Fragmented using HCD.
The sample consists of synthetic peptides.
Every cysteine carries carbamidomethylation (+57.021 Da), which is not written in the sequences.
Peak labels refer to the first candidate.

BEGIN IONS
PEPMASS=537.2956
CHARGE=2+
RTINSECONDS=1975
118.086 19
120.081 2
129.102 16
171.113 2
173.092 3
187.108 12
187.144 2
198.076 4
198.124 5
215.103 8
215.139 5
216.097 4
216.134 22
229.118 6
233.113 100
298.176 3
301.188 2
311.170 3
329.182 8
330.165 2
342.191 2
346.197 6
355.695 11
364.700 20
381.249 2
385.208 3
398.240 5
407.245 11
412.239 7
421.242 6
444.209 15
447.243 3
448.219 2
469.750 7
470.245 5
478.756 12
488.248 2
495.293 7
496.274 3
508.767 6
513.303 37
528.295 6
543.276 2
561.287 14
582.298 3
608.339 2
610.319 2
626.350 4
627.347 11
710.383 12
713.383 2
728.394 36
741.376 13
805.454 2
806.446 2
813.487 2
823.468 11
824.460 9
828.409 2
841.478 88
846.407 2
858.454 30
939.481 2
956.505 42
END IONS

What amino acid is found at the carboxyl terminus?
V, that is, valine.

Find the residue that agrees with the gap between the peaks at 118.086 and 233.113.
gap=115.027; residue=aspartate (D); residue mass=115.027

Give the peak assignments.
ion	m/z
y1	118.09
y2	233.11
y3	346.20
y4	447.24
y5	561.29
y8	858.45
b2	216.13
b5	513.30
b6	627.35
b7	728.39
b7^2	364.70
b8	841.48
b8^2	421.24
b9	956.51
b9^2	478.76
y2-H2O	215.10
y5-H2O	543.28
b2-H2O	198.12
b5-H2O	495.29
b5-NH3	496.27
b6-NH3	610.32
b7-H2O	710.38
b7-H2O^2	355.70
b8-H2O	823.47
b8-H2O^2	412.24
b9-NH3	939.48
b9-H2O^2	469.75
b9-NH3^2	470.25
a8	813.49
prec-H2O^2	528.30
internal-TI-CO	187.14
internal-TI	215.14
internal-NT	216.10
internal-ID	229.12
internal-PSI	298.18
internal-INT-H2O	311.17
internal-INT	329.18
internal-TID	330.17
internal-SPSI	385.21
internal-NTID	444.21
internal-PSINTI	626.35

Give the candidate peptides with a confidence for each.
KSPSINTIDV (prob. 99%)

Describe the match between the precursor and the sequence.
Computed m/z 537.2955, giving +0.2 ppm error.

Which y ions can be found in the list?
y1, y2, y3, y4, y5 and y8.

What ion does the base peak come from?
m/z 233.113: y2, the last 2 residues (DV), charge 1+.

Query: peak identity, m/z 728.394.
Assignment for m/z 728.394: b7, i.e. the first 7 residues (KSPSINT), charge 1+.